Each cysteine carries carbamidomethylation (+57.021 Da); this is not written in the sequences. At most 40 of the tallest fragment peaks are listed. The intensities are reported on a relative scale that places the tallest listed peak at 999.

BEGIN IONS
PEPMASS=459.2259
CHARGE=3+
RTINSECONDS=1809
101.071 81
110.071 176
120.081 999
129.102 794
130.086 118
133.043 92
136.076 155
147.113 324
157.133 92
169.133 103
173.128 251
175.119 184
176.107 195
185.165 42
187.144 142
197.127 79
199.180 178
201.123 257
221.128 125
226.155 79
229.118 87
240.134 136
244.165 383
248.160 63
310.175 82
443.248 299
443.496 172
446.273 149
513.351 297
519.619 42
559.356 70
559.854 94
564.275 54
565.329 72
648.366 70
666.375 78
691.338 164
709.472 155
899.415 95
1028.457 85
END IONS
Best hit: FTVETACKEYK
Estimated probability: 85%
Modified residues: only the fixed ones
Elemental formula: C61H94N14O20S
Explained intensity: 41%
Cleavages seen: 5 of 10
Protein: DNA topoisomerase 2-beta (TOP2B, Q02880)
Protein positions: 198-208
Protein's organism: Homo sapiens
Order taken from the database: F1-T2, T5-E9
Peak labels:
mz,ion
147.113,y1
310.175,y2
899.415,y7
1028.457,y8
564.275,y9²⁺
129.102,y1-H2O
130.086,y1-NH3
221.128,a2
120.081,imm(F)
133.043,imm(C(cam))
136.076,imm(Y)

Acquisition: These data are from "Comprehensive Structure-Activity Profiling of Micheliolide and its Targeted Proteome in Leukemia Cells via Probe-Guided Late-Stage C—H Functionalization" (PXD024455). The origin of the sample is Homo sapiens. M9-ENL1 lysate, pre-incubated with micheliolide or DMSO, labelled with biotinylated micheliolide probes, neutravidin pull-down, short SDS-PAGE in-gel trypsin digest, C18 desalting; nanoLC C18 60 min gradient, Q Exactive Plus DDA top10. The sample: strain: M9-ENL1; material: cell lysate; extract: neutravidin pull-down with biotinylated micheliolide probe. Peptides were generated by digestion with trypsin. MS instrument: Q Exactive Plus | fragmentation: HCD.